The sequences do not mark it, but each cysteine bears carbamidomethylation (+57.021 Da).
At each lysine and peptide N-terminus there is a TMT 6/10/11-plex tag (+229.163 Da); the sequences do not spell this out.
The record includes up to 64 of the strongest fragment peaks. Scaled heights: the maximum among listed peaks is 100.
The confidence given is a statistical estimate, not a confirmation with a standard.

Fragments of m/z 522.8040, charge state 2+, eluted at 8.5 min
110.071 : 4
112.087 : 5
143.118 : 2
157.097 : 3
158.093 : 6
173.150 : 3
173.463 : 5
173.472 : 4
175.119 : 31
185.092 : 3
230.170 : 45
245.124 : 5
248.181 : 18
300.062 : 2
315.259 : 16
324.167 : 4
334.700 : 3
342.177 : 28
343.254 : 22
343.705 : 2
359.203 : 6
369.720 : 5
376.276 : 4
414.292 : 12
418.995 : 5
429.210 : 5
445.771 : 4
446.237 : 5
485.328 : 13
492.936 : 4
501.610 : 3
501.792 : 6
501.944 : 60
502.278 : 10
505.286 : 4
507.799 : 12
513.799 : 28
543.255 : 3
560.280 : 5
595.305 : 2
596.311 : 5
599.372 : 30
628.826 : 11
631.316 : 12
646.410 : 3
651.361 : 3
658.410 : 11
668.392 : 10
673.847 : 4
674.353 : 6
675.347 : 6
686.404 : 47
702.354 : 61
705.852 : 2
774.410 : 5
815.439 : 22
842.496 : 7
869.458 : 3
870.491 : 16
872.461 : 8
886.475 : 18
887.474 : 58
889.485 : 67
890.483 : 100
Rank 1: IAANSPSR 0.99
Formula: C41[13C]4H78N13[15N]O14; Calculated monoisotopic mass: 1043.5926 Da; Error: +0.8 ppm; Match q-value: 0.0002; Organism: Chaetomium thermophilum; Measured neutral mass: 1043.593 Da
Interpreted peaks:
175.119,y1
359.203,y3
446.237,y4
560.280,y5
631.316,y6
702.354,y7
343.254,b1
414.292,b2
485.328,b3
599.372,b4
686.404,b5
870.491,b7
158.093,y1-NH3
245.124,y2-NH3
342.177,y3-NH3
429.210,y4-NH3
543.255,y5-NH3
668.392,b5-H2O
315.259,a1
658.410,a5
842.496,a7
513.799,prec-H2O++
112.087,imm R-NH3
230.170,tag ion

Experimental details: The sample derives from Thermochaetoides thermophila. Conditions of this sample: strain: CGMCC 3.17990; material: mycelium; medium: CCM medium; time: 3 days growth; temperature: 30, 50 and 55 °C mixed in one TMT set; fraction: 15. Protease for the digest: trypsin. Setup: Q Exactive Plus, HCD.